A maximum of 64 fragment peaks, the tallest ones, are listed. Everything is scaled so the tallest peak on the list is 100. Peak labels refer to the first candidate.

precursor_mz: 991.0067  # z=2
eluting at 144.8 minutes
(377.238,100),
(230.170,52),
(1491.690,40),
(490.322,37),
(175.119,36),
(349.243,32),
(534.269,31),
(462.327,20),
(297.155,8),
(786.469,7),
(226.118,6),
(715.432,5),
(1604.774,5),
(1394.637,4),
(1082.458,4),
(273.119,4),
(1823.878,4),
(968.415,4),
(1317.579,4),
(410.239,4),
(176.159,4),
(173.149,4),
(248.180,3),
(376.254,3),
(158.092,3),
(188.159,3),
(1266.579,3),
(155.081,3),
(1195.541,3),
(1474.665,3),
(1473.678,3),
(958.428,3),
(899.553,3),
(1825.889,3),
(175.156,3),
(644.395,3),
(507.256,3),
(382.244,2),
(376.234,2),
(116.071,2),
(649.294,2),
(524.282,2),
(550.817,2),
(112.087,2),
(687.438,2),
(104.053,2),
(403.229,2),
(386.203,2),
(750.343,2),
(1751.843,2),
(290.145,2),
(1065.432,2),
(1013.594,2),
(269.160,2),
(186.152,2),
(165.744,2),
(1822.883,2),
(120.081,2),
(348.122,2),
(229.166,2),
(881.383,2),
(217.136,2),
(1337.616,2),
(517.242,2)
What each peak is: 175.12 -> y1 | 290.15 -> y2 | 403.23 -> y3 | 534.27 -> y4 | 649.29 -> y5 | 750.34 -> y6 | 881.38 -> y7 | 968.42 -> y8 | 1082.46 -> y9 | 1195.54 -> y10 | 1266.58 -> y11 | 1337.62 -> y12 | 1394.64 -> y13 | 1491.69 -> y14 | 1604.77 -> y15 | 377.24 -> b1 | 490.32 -> b2 | 644.40 -> b4 | 715.43 -> b5 | 786.47 -> b6 | 899.55 -> b7 | 1013.59 -> b8 | 158.09 -> y1-NH3 | 273.12 -> y2-NH3 | 386.20 -> y3-NH3 | 517.24 -> y4-NH3 | 1065.43 -> y9-NH3 | 1473.68 -> y14-H2O | 1474.67 -> y14-NH3 | 349.24 -> a1 | 462.33 -> a2 | 687.44 -> a5 | 155.08 -> internal-PG | 226.12 -> internal-PGA | 297.16 -> internal-PGAA | 348.12 -> internal-MTD | 410.24 -> internal-PGAAL | 524.28 -> internal-PGAALN | 104.05 -> imm M | 112.09 -> imm R-NH3 | 120.08 -> imm F | 230.17 -> cleaved tag
Candidates:
1) (+229.16)-FIPGAALNSMTDMLDR (prob. 0.99)
PTMs: a TMT 6/10/11-plex tag on the N-terminus
Calculated mass: 1980.0012 Da
Cleavages seen: 15 of 15
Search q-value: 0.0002
Protein match: Isoleucine--tRNA ligase, mitochondrial (Iars2, Q8BIJ6)
Neutral mass: 1979.999 Da
Order not shown by the fragments: none

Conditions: Sample: Mus musculus. Recorded for this sample: material: primary lung fibroblasts; tmt channels: control, hypoosmotic, hyperosmotic, low temperature, high temperature (duplicates) mixed in one run. The protease used was trypsin. Instrument = Q Exactive; fragmentation = HCD.